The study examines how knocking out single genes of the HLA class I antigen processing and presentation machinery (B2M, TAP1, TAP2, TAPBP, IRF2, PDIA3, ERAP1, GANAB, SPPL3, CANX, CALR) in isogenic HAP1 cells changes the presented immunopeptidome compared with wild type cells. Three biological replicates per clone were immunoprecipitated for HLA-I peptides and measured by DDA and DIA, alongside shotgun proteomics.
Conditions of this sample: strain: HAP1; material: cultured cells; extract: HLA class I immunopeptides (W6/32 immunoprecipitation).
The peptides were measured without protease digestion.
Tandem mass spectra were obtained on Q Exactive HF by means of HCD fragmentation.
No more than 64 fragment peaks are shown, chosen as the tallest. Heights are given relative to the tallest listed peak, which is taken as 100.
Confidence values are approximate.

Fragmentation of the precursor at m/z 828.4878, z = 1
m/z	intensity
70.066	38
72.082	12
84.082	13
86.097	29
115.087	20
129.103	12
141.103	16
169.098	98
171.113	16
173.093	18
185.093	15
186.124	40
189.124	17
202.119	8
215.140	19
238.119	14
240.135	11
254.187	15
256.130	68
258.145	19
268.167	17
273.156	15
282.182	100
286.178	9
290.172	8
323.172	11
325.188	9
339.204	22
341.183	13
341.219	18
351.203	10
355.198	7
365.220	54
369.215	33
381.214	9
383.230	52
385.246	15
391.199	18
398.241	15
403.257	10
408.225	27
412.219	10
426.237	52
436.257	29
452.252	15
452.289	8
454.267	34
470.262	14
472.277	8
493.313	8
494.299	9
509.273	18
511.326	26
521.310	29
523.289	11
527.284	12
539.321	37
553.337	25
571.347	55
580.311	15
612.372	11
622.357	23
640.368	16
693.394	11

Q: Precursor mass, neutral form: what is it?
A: Neutral mass = 1 × (m/z − 1.00728) = 827.481 Da.

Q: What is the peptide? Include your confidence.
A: {"GLSPALTAV": "99%"}

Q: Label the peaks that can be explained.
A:
- internal-PAL, 282.182
- internal-SPA, 256.130
- y6, 571.347
- b5, 426.237
- internal-PALT, 383.230
- immonium P, 70.066
- b6, 539.321
- internal-PALTA, 454.267
- internal-LSPA, 369.215
- b6-H2O, 521.310
- immonium L/I, 86.097
- b5-H2O, 408.225
- a6, 511.326
- y6-H2O, 553.337
- b7-H2O, 622.357
- b3, 258.145
- internal-ALT-H2O, 268.167
- y2, 189.124
- b2, 171.113
- b7, 640.368
- a5, 398.241
- y4-H2O, 385.246
- internal-SPA-H2O, 238.119
- immonium V, 72.082
- a7, 612.372
- b8-H2O, 693.394
- y4, 403.257
- internal-ALT, 286.178
- y3, 290.172
- b4, 355.198

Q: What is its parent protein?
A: Serine/threonine-protein kinase mTOR (MTOR, P42345), residues 512 to 520.